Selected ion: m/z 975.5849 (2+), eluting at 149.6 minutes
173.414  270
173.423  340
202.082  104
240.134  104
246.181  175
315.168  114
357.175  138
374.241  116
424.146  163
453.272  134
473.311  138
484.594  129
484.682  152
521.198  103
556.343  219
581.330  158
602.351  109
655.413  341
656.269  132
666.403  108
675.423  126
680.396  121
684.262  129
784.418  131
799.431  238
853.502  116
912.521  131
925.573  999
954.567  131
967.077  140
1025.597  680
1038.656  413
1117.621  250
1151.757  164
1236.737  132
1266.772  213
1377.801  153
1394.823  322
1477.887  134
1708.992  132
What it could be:
  KISNIQDLLPLLEQVVK 98%
Intensity explained: 65%; Bonds covered: 9 of 16; Measured neutral mass: 1949.155 Da
Matched peaks: int SN 202.082; y2 246.181; int ISN 315.168; int IQD 357.175; int PLLE 453.272; y4 473.311; b5 556.343; int PLLEQ 581.330; y5 602.351; b6-H2O 666.403; int PLLEQV 680.396; b7 799.431; b8 912.521; y8 925.573; prec-NH3++ 967.077; b9 1025.597; y9 1038.656; y10 1151.757; y11 1266.772; y12-NH3 1377.801; y12 1394.823; b13 1477.887; y15 1708.992

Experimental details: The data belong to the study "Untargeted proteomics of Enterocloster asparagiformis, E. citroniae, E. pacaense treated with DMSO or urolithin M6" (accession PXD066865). Conditions of this sample: material: cell lysate; treatment: vehicle (DMSO); time: 4 h. The sample was digested using trypsin. Instrument = Orbitrap Fusion.